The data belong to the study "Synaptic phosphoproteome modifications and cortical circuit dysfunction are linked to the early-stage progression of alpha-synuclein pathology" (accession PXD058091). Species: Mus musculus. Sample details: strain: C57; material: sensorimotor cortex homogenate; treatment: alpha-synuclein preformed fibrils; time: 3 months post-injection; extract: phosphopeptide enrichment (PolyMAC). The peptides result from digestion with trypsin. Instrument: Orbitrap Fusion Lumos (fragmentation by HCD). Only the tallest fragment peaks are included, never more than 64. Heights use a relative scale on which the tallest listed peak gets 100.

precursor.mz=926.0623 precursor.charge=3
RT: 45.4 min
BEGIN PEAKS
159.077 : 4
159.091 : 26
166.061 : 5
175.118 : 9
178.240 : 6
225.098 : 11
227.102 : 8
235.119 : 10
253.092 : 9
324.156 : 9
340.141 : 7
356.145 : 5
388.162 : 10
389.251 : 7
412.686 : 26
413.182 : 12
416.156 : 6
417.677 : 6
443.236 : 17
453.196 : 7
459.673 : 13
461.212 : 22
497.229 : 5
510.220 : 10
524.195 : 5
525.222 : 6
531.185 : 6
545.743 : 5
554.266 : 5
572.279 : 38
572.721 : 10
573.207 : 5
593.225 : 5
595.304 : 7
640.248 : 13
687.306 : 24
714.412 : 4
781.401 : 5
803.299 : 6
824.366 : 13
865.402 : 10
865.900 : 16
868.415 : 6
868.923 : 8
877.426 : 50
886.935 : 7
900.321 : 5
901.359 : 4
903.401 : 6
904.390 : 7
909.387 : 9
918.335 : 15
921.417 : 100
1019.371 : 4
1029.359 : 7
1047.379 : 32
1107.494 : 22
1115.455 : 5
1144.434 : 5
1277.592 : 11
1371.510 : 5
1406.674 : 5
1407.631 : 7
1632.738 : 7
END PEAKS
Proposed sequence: HSYHDYDEPPEEGLWPHDEGGPGR - very high
PTMs: none; Elemental formula: C122H162N34O42; Explained intensity: 75%; Bond coverage: 15 of 23; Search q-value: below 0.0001; Protein: Protein bassoon (Bsn, O88737); Protein positions: 3623-3646; Precursor neutral mass: 2775.165 Da
Assignments: y9 921.42, y6 572.28, b8 1047.38, immonium W 159.09, y8++ 412.69, y7 687.31, y10 1107.49, y9++ 461.21, y5 443.24, y16++ 13C 865.90, b7 918.34, y8 824.37, b5 640.25, b7++ 459.67, b2 225.10, y12 1277.59, b3 388.16, int. PPEEG 510.22, int. PH 235.12, y16++ 865.40, b9++ 572.72, y1 175.12, int. HD 253.09, int. EPP 324.16, int. EP 227.10, int. EPPE 453.20, y9-NH3 904.39, b8-H2O 1029.36, y15 1632.74, int. YHD 416.16, b4 525.22, y9-H2O 903.40, int. HDYD 531.19, b8++ 524.20, b7-H2O 900.32, int. PEE 356.15, y10-NH3++ 545.74, y6-H2O 554.27, b9 1144.43, a4 497.23